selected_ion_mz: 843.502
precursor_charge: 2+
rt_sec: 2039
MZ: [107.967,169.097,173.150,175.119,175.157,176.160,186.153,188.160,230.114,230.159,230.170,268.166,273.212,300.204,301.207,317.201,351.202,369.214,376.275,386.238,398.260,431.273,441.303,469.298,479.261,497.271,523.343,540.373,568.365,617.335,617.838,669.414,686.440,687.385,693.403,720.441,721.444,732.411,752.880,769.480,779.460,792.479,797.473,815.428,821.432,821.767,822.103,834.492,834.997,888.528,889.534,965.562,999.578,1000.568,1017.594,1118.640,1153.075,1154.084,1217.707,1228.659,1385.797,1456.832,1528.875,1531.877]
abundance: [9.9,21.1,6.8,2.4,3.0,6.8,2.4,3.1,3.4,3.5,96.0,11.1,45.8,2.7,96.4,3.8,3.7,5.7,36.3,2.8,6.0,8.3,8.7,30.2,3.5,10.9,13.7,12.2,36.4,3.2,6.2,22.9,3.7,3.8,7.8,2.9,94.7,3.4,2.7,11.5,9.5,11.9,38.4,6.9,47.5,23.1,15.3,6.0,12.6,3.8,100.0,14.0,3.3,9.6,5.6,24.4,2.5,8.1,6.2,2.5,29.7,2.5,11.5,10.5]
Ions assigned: y1 at 376.275; y2 at 523.343; y4 at 721.444; y5 at 792.479; y6 at 889.534; y7 at 1017.594; y8 at 1118.640; y9 at 1217.707; y11 at 1385.797; y11^2 at 693.403; b1 at 301.207; b2 at 398.260; b3 at 469.298; b4 at 568.365; b5 at 669.414; b6 at 797.473; b8 at 965.562; y7-H2O at 999.578; y7-NH3 at 1000.568; b6-H2O at 779.460; a1 at 273.212; a3 at 441.303; a4 at 540.373; a6 at 769.480; parent-H2O^2 at 834.492; parent-NH3^2 at 834.997; internal PA at 169.097; internal TQ at 230.114; internal PAV at 268.166; internal PAVT at 369.214; internal PAVTQ at 497.271; cleaved tag at 230.170
First choice: (tmt)-APAVTQPAPTFK(tmt), almost certain
Modifications: a TMT 6/10/11-plex tag on the N-terminus and a TMT 6/10/11-plex tag on K12
Elemental formula: C73[13C]8H130N16[15N]2O20
Monoisotopic mass: 1684.9918 Da
Intensity explained: 79%
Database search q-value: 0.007
Protein: thioredoxin-dependent peroxiredoxin (Prx3, A0A7G3S466)
Position in protein: 33-44
Measured neutral mass: 1684.989 Da
Cleavage: one end was not made by the enzyme
Residues whose order the peaks leave open: P9-T10

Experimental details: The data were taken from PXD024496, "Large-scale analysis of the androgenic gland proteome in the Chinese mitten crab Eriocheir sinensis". The biological material was derived from Eriocheir sinensis. Sample details: material: androgenic gland. Peptides were produced with trypsin as the protease. Spectra were recorded on Q Exactive HF using HCD fragmentation.